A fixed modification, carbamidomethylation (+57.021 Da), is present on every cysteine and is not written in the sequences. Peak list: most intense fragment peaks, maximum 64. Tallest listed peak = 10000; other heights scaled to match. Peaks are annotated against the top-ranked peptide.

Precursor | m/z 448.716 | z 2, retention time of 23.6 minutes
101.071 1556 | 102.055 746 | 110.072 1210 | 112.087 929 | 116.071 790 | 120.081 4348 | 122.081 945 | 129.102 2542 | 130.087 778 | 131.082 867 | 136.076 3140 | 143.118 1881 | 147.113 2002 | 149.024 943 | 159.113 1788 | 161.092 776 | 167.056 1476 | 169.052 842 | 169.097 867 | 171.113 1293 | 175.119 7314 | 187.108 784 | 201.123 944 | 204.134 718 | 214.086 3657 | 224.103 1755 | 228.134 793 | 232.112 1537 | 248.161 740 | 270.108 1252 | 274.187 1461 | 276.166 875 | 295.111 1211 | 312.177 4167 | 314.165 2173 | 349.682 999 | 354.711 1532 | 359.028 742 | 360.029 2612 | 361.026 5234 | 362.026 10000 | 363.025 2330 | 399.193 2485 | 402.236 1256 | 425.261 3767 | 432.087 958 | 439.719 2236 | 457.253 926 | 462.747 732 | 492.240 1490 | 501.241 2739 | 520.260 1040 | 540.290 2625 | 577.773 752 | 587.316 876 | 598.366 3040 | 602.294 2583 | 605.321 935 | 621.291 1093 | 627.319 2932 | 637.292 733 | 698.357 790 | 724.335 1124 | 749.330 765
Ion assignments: imm Q at 101.071, imm H at 110.072, imm R-NH3 at 112.087, y(1) at 175.119, b(3) at 270.108, y(2) at 312.177, y(5)++ at 314.165, y(6)++ at 349.682, y(3) at 425.261, y(4) at 540.290, y(5) at 627.319, y(6) at 698.357
Suggested sequence: [Gln->pyro-Glu]-QSASDLHR
Chance of being right: 99%
Theoretical neutral mass: 895.4148 Da | Matched intensity: 25% | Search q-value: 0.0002 | Species: Marchantia polymorpha | Precursor neutral mass: 895.417 Da | Order not shown by the fragments: Q1-S2

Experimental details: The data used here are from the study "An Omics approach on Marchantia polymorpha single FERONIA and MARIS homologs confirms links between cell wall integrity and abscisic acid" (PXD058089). Species of origin: Marchantia polymorpha. Experimental condition: run type: fraction series; material: thallus with rhizoids; pooled conditions: Tak-1, Tak-2, Mpfer-1, Mpmri-1; extract: strong cation exchange fractionation; fraction: SCX fraction 6. Digestion enzyme: trypsin. Instrument: Q Exactive Plus (fragmentation by HCD).